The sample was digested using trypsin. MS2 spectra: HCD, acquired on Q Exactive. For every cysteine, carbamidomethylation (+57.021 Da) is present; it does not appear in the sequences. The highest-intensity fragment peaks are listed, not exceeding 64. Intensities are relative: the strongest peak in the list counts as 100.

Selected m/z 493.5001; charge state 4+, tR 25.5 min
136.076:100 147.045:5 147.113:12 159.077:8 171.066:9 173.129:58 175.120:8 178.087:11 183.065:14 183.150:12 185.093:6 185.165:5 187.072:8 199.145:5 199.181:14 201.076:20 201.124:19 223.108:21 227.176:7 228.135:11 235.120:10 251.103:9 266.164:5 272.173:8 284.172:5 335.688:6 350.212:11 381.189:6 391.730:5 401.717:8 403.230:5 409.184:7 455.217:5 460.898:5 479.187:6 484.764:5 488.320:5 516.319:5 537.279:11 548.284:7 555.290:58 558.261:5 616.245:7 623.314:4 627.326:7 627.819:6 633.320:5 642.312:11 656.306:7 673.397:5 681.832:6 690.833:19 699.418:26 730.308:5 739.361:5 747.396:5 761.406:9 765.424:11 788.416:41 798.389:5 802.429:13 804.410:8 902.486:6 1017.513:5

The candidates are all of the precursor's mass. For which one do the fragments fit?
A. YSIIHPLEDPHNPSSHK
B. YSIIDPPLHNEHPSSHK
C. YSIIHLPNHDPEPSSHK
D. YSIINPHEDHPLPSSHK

Answer D: YSIINPHEDHPLPSSHK. b and y ions matched to peaks: 5 for A, 5 for B, 5 for C and 10 for D.

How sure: 99%
Explained peaks:
* 136.076 = Y immonium
* 555.290 = y5+
* 223.108 = a2+
* 690.833 = y12++
* 147.113 = y1+
* 765.424 = y7+
* 537.279 = y5-H2O+
* 642.312 = y11++
* 251.103 = b2+
* 616.245 = int. PHEDH
* 409.184 = int. PSSH
* 902.486 = y8+
* 681.832 = y12-H2O++
* 479.187 = int. PHED
* 284.172 = y2+
* 1017.513 = y9+
* 266.164 = y2-H2O+
* 460.898 = y12+++